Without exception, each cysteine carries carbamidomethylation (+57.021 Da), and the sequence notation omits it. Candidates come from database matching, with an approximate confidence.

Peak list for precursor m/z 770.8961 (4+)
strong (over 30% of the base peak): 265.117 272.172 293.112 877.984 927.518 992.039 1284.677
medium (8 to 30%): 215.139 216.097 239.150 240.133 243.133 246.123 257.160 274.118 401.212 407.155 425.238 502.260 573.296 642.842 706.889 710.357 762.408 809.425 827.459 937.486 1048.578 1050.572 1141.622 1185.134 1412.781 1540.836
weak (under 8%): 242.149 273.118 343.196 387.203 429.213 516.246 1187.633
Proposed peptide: YENTGFSWLEVTIQKPHLQVHATPER
Match probability: 0.99
Elemental formula: C140H210N38O41
Theoretical neutral mass: 3079.5516 Da
Precursor error: +1.2 ppm
Share of listed intensity explained: 91%
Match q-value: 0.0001
Neutral mass: 3079.555 Da
Explained peaks: int(TI) = 215.139, int(NT) = 216.097, int(IQ) = 242.149, int(LE) = 243.133, int(SW-CO) = 246.123, int(QK) = 257.160, a2 = 265.117, int(NTG) = 273.118, int(SW) = 274.118, b2 = 293.112, int(TIQ) = 343.196, int(SWL) = 387.203, y3 = 401.212, b3 = 407.155, int(WLE) = 429.213, y4 = 502.260, int(SWLE) = 516.246, y5 = 573.296, y11++ = 642.842, y12++ = 706.889, y6 = 710.357, y13-NH3++ = 762.408, y7 = 809.425, y14++ = 827.459, y15++ = 877.984, y16++ = 927.518, y8 = 937.486, y17++ = 992.039, y18++ = 1048.578, y9 = 1050.572, y19++ = 1141.622, y20++ = 1185.134, y10 = 1187.633, y11 = 1284.677, y12 = 1412.781, y13 = 1540.836

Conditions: Protease: trypsin. MS used: Q Exactive Plus.